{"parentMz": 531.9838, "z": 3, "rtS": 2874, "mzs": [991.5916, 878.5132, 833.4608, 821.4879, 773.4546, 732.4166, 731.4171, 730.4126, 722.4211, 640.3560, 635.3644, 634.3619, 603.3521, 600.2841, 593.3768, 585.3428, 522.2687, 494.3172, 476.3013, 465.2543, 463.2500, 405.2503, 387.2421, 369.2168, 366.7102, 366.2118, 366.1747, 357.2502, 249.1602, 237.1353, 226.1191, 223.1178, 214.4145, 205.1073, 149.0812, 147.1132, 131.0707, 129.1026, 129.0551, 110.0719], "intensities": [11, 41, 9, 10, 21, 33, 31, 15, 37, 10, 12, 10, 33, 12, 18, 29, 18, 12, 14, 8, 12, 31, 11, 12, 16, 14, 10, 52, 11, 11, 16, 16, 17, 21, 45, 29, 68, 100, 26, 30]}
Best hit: KYIPTLGVEVHPLK (near certain, 99%)
Elemental formula: C76H124N18O19 | Calculated monoisotopic mass: 1592.9290 Da | Error: +0.3 ppm | Intensity explained: 53% | Bonds covered: 8 of 13 | Source protein: GTP-binding nuclear protein Ran (P38545) | Position in protein: 37-50 | Neutral mass: 1592.930 Da | Residues whose order the peaks leave open: K1-I3, P4-T5, V10-H11, P12-L13
Ions assigned: y_1-H2O = 129.1026 | y_3 = 357.2502 | y_8 = 878.5132 | y_6 = 722.4211 | b_5 = 603.3521 | b_3 = 405.2503 | immonium H = 110.0719 | y_1 = 147.1132 | b_5-H2O = 585.3428 | b_7 = 773.4546 | y_5 = 593.3768 | y_4-H2O = 476.3013 | PTLG internal = 369.2168 | y_9 = 991.5916 | b_3-H2O = 387.2421 | y_7 = 821.4879 | EVH internal = 366.1747

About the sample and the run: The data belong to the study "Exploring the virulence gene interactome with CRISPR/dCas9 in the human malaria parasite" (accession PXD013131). The sample is from Plasmodium falciparum 3D7. Proteolysis: trypsin. Measured on Q Exactive HF-X (HCD).